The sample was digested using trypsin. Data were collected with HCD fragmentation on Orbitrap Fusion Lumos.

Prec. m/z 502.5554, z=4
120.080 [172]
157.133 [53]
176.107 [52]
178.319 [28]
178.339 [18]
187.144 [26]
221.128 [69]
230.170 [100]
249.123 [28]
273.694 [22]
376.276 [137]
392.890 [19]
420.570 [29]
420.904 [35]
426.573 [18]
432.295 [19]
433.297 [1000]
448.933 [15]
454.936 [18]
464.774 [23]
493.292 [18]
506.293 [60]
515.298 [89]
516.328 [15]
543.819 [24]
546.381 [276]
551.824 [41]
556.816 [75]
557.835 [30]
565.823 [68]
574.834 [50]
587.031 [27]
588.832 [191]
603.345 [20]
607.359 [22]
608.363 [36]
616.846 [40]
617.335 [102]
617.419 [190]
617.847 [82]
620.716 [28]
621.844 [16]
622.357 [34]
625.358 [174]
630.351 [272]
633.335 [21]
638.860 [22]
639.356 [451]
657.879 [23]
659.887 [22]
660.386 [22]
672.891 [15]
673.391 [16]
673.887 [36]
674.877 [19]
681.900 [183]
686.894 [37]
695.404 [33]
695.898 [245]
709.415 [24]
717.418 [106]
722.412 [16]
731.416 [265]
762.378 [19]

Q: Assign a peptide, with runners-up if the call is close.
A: FTLRDEGK[TMT6plex]TIAIGK[TMT6plex]
Reliability: 99%

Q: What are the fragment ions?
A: 120.080 is imm F | 221.128 is a2 | 230.170 is intact tag | 249.123 is b2 | 273.694 is y3^2 | 376.276 is y1 | 392.890 is b8^3 | 426.573 is b9^3 | 433.297 is y2 | 546.381 is y3 | 587.031 is y12^3 | 588.832 is b8^2 | 617.419 is y4 | 620.716 is y13^3 | 630.351 is b9-H2O^2 | 633.335 is b5 | 639.356 is b9^2 | 686.894 is b10-H2O^2 | 695.898 is b10^2 | 722.412 is b11-H2O^2 | 731.416 is b11^2 | 762.378 is b6

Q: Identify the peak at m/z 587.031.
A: Ion: y12^3. m/z: 587.031. Corresponds to the last 12 residues (LRDEGKTIAIGK), charge 3+.

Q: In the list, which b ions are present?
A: b2, b5, b6, b8, b9, b10 and b11.

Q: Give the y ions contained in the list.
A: y1, y2, y3, y4, y12 and y13.

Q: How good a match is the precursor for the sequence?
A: We calculate m/z 502.5555, so the error is -0.3 ppm.